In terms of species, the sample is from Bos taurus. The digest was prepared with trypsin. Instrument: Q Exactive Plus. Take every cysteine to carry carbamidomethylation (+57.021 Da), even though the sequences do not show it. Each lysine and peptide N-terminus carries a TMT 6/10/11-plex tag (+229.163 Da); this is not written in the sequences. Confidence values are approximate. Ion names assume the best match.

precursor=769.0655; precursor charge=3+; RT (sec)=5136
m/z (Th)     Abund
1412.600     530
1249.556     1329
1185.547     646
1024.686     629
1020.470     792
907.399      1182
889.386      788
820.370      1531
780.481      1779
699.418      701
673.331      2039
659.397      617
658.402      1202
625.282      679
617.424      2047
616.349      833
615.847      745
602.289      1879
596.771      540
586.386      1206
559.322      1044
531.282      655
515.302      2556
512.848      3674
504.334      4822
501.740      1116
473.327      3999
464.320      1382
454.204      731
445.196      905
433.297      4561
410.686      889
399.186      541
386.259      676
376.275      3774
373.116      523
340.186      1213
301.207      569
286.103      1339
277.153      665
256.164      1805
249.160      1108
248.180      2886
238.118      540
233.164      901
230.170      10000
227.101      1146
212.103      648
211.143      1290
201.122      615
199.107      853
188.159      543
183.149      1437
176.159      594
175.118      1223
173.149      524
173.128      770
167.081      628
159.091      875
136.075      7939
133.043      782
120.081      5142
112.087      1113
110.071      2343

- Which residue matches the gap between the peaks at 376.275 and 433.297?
  The step is 57.022; glycine (G) has residue mass 57.021 and matches it.

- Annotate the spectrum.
  376.275 [y1 +K]; 433.297 [y2 +G]; 504.334 [y3 +A]; 617.424 [y4 +I]; 780.481 [y5 +Y]; 602.289 [b4]; 673.331 [b5 +A]; 820.370 [b6 +M(ox)]; 907.399 [b7 +S]; 1249.556 [b11]; 1412.600 [b12 +Y]; 889.386 [b7-H2O]; 136.075 [immonium Y]; 230.170 [intact tag]

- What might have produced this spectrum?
  GEADAM(ox)SLDGGYLYIAGK (prob. 99%)

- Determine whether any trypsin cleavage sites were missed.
  None were missed.